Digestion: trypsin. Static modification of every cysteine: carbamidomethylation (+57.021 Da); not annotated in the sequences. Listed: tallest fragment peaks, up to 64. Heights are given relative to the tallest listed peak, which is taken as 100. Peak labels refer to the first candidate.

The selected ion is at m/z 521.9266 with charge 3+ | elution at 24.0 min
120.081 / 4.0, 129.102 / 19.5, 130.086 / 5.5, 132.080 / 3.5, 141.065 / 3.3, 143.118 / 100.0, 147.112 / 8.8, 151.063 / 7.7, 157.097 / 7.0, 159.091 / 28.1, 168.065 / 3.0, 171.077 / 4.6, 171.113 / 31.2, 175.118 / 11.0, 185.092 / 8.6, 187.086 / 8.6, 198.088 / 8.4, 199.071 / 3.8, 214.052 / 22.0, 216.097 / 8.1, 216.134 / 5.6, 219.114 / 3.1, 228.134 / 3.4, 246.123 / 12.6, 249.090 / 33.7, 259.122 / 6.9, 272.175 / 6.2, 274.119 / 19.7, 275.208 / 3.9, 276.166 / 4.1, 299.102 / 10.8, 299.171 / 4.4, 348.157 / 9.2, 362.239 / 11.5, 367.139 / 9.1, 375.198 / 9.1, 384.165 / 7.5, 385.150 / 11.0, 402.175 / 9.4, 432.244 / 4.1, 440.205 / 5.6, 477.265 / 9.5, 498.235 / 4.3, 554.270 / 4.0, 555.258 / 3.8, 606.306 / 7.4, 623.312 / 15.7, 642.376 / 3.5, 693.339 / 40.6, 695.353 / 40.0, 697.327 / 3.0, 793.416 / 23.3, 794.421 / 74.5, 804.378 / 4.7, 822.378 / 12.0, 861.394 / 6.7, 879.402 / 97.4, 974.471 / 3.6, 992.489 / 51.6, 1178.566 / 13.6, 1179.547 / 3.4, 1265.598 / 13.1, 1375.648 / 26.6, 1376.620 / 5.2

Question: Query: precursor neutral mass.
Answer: M = (m/z − 1.00728) × 3 = 1562.758 Da.

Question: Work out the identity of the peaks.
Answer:
147.11  y1 +K
275.21  y2 +K
362.24  y3 +S
477.27  y4 +D
606.31  y5 +E
693.34  y6 +S
822.38  y7 +E
879.40  y8 +G
440.21  y8 2+
992.49  y9 +L
1178.57  y10 +W
1265.60  y11 +S
697.33  y12 2+ +Q
171.11  b2 +AV
299.17  b3 +Q
129.10  y1-H2O
130.09  y1-NH3
804.38  y7-H2O
861.39  y8-H2O
974.47  y9-H2O
1375.65  y12-H2O
1376.62  y12-NH3
554.27  b5-H2O
555.26  b5-NH3
143.12  a2
198.09  QS-H2O internal
216.10  QS internal
216.13  SK internal
228.13  VQ internal
246.12  SW-CO internal
274.12  SW internal
384.17  QSW-H2O internal
402.18  QSW internal
159.09  imm W

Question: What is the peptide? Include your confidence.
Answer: AVQSWLGESEDSKK (confidence 99%)

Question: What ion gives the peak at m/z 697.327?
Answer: Assignment for m/z 697.327: y12 2+, i.e. the last 12 residues (QSWLGESEDSKK), charge 2+.

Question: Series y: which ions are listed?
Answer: y1, y2, y3, y4, y5, y6, y7, y8, y9, y10, y11 and y12.

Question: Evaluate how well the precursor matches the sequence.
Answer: Against the calculated m/z of 521.9265, the error is +0.2 ppm.